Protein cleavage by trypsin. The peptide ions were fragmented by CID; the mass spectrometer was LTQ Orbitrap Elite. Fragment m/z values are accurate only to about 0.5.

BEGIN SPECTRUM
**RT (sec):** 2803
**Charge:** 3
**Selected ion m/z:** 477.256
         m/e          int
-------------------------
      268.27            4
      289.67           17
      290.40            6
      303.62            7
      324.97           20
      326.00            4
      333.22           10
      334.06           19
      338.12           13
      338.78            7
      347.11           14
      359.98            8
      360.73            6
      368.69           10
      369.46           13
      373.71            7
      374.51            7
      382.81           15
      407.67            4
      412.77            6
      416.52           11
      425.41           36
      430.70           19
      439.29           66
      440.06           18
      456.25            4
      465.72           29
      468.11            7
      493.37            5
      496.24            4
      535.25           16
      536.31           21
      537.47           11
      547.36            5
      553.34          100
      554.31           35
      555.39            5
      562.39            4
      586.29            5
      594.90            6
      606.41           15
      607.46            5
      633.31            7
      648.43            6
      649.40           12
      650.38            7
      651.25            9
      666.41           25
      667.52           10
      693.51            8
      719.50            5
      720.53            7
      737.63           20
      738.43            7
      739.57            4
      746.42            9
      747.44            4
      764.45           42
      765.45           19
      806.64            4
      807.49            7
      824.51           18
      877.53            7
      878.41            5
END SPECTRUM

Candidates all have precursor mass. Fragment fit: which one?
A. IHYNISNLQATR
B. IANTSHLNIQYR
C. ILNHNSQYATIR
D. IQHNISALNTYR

IQHNISALNTYR, option D.

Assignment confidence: 99%
Assignments: y3 439.29; y4 553.34; y5 666.41; y6²⁺ 369.46; y7 824.51; y7²⁺ 412.77; y10²⁺ 594.90; b4 493.37; b5 606.41; b6 693.51; b6²⁺ 347.11; b7 764.45; b7²⁺ 382.81; b8 877.53; y4-NH3 536.31; y5-H2O 648.43; y5-NH3 649.40; y7-NH3 807.49; b7-H2O 746.42; y2 or b6-H2O²⁺ 338.12; y4+i 554.31; b5+i 607.46; y5+i 667.52; b7+i 765.45; b8+i 878.41